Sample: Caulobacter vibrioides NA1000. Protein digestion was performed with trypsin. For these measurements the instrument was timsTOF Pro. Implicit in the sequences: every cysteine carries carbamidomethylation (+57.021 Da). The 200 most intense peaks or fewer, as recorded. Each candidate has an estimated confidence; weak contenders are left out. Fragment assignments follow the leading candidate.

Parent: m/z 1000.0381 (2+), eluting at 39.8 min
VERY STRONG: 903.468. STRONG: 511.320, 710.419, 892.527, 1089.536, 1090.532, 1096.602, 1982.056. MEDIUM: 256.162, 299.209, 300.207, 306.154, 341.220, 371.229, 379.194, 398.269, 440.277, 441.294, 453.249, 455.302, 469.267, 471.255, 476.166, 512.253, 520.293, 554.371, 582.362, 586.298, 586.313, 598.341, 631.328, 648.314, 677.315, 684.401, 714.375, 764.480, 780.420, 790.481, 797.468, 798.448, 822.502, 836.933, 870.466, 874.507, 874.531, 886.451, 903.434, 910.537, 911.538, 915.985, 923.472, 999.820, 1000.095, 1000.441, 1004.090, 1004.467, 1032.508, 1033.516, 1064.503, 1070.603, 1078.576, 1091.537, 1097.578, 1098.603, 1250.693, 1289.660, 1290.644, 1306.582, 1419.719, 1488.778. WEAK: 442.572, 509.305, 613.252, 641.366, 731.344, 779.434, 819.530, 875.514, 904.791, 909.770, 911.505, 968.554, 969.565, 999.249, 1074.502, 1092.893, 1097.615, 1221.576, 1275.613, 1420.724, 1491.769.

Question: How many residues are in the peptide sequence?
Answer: 20 residues in total.

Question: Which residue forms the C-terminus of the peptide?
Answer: Arginine, i.e. R.

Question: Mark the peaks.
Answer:
mz,ion
306.154,y2 +MR
520.293,y4 +LT
903.468,y8
1032.508,y9 +E
1089.536,y10 +G
1289.660,y12 +SI
1488.778,y14 +AQ
836.933,y16(2+) +IA
511.320,b6
582.362,b7 +A
710.419,b8 +Q
797.468,b9 +S
910.537,b10 +I
1096.602,b12 +GE
1250.693,b14 +PG
631.328,y5-17
886.451,y8-17
779.434,b9-18
780.420,b9-17
892.527,b10-18
1078.576,b12-18
341.220,internal-GVIA
911.538,b10 M+1
1033.516,y9 M+1
1090.532,y10 M+1
1091.537,y10 M+2
1097.615,b12 M+1

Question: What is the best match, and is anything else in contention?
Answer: AVGVIAAQSIGEPGTQLTMR (confident, 99%)

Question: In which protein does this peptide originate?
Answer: DNA-directed RNA polymerase subunit beta' (rpoC, Q9AAU1), residues 910 to 929.

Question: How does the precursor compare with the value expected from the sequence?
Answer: m/z (calc) = 1000.0357; error = +2.4 ppm.

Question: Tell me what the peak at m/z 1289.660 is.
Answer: Ion y12 is the peak at m/z 1289.660: the last 12 residues (SIGEPGTQLTMR), charge 1+.